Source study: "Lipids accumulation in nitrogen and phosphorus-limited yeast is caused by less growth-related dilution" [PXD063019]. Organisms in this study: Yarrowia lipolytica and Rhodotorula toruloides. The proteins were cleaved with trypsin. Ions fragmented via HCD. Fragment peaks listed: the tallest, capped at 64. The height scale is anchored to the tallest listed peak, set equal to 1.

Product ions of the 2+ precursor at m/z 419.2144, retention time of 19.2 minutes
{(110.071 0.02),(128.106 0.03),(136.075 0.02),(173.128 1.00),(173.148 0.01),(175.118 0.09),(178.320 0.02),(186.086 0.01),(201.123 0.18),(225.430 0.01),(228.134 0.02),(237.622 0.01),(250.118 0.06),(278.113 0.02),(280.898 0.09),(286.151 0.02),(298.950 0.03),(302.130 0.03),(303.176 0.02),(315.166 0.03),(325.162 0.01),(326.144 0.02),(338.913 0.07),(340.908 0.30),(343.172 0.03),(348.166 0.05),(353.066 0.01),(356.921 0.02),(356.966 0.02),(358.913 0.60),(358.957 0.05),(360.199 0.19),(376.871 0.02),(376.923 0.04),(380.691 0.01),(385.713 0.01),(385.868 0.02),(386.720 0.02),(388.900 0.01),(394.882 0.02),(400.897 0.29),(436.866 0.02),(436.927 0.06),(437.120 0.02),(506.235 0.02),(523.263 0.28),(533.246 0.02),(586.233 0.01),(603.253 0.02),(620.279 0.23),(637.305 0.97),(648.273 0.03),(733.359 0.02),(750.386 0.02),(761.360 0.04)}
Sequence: SLNYGQR (almost certain)
Elemental formula: C35H56N12O12
Calculated monoisotopic mass: 836.4141 Da
Precursor error: +0.2 ppm
Bonds covered: 6 of 6
Neutral mass: 836.414 Da
Cleavage: one end was not made by the enzyme
Marked peaks: y1 (175.118), y2 (303.176), y3 (360.199), y4 (523.263), y5 (637.305), y6 (750.386), b2 (201.123), b3 (315.166), y2-17 (286.151), y3-17 (343.172), y4-17 (506.235), y5-17 (620.279), y6-17 (733.359), a2 (173.128), int(GQ) (186.086), int(LN) (228.134), int(NY-28) (250.118), int(NY) (278.113), Y immonium (136.075)